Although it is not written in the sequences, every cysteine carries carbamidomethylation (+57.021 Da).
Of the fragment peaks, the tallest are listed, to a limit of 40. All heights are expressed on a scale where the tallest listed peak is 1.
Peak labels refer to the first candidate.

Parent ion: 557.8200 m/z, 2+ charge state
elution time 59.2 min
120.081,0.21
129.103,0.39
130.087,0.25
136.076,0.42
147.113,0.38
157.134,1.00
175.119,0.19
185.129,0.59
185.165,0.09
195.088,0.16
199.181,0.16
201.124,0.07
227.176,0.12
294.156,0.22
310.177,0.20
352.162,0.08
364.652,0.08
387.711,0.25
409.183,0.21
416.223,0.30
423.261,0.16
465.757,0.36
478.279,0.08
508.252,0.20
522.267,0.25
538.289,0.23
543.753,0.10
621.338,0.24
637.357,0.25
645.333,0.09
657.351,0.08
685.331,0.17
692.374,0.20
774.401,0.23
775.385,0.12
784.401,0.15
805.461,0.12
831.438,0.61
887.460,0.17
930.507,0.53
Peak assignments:
- 147.11: y1
- 310.18: y2
- 423.26: y3
- 538.29: y4
- 637.36: y5
- 387.71: y6²⁺
- 831.44: y7
- 416.22: y7²⁺
- 930.51: y8
- 465.76: y8²⁺
- 185.13: b2
- 478.28: b5
- 692.37: b7
- 805.46: b8
- 129.10: y1-H2O
- 130.09: y1-NH3
- 157.13: a2
- 195.09: internal GH
- 294.16: internal VGH
- 352.16: internal HVD
- 409.18: internal GHVD
- 136.08: imm(Y)
Leading candidate: AIVGHVDLYK (confidence 90%)
Mass error: +6.5 ppm | Explained intensity: 72% | Bond coverage: 8 of 9 | Protein's organism: Homo sapiens | Observed mass: 1113.625 Da

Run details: This sample is of Homo sapiens origin. HEK293 protein digest; peptides focused on 7 cm IPG strips (pH 3-10 linear or other gradients), strips cut into pieces, peptides eluted and analysed by LC-MS/MS on a Q Exactive. The enzyme used for digestion was trypsin. Method used for fragmentation: HCD.